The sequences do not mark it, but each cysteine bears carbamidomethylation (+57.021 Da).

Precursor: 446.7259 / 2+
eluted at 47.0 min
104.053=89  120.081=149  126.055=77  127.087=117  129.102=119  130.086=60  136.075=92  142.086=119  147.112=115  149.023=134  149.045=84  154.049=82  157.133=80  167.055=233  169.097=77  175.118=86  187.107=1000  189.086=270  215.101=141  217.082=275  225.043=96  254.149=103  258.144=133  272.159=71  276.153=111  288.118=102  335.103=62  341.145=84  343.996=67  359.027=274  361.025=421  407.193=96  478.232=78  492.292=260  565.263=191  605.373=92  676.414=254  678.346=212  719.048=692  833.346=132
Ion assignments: 147.112: y1 +K, 276.153: y2 +E, 407.193: y3 +M, 478.232: y4 +A, 565.263: y5 +S, 678.346: y6 +L, 215.101: b2 +DV, 129.102: y1-H2O, 130.086: y1-NH3, 258.144: y2-H2O, 187.107: a2, 254.149: internal LSA-H2O, 272.159: internal LSA, 104.053: imm M
Rank 1: DVLSAMEK, high
Modifications: none
Formula: C37H65N9O14S
Mass error: +0.1 ppm
Cleavages seen: 6 of 7
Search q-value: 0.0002
Observed mass: 891.437 Da
Another precursor seems to contribute: SEAIFLGR, 2+, precursor 446.75. Ions: 175.118: y1, 217.082: b2, 288.118: b3, 492.292: y4, 605.373: y5, 676.414: y6

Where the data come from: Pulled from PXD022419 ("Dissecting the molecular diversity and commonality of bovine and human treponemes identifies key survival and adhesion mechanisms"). Sample conditions: material: cell pellet. The digesting enzyme was trypsin. Instrument | Q Exactive.